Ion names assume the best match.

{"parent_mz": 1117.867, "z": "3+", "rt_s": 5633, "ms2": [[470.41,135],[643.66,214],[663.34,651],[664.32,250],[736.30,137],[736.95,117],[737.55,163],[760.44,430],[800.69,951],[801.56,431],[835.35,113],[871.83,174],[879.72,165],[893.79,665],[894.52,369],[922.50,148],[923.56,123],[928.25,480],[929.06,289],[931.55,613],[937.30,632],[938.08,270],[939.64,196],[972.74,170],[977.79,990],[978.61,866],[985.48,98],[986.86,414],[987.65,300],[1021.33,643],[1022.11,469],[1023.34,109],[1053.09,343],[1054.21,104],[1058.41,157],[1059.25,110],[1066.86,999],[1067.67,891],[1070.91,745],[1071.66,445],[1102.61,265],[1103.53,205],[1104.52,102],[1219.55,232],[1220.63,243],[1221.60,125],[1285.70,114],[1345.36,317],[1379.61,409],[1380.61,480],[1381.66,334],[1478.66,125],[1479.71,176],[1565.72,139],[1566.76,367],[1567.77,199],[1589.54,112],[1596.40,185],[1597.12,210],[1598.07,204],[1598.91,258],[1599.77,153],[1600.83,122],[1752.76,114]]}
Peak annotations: 663.34 is y6, 835.35 is y8, 922.50 is y9, 1219.55 is y12, 1379.61 is y13, 1478.66 is y14, 1565.72 is y15, 737.55 is b1, 939.64 is b3, 470.41 is b3^2, 1285.70 is b6, 643.66 is b6^2, 736.30 is b7^2, 800.69 is b8^2, 893.79 is b9^2, 937.30 is b10^2, 986.86 is b11^2, 1066.86 is b12^2, 1102.61 is y11-18, 664.32 is y6 13C, 1103.53 is y11-18 13C
Best candidate: (tmtpro)-K(tmtpro)SDC(cam)GEWQWSVC(cam)VPTSGDC(cam)GLGTR via the M+1 peak
ID confidence: medium, 65%
Not ruled out: (tmtpro)-K(tmtpro)SDC(cam)GEWQ(deam)WSVC(cam)VPTSGDC(cam)GLGTR - very low, 20%
Deamidation and a 13C precursor both add about 1 Da.
Species: Rattus norvegicus
Measured neutral mass: 3350.579 Da (M+1 peak)

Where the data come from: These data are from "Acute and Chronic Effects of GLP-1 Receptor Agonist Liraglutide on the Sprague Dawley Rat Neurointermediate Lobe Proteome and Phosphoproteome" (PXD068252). The sample under study is from Rattus norvegicus. Sample conditions: material: neurointermediate lobe of pituitary; strain: Sprague Dawley; fraction: 10. The peptides come from proteins digested with trypsin. Fragment spectra were generated by CID and measured on Orbitrap Fusion Lumos. Fragment masses are of low resolution, good to about 0.5 m/z.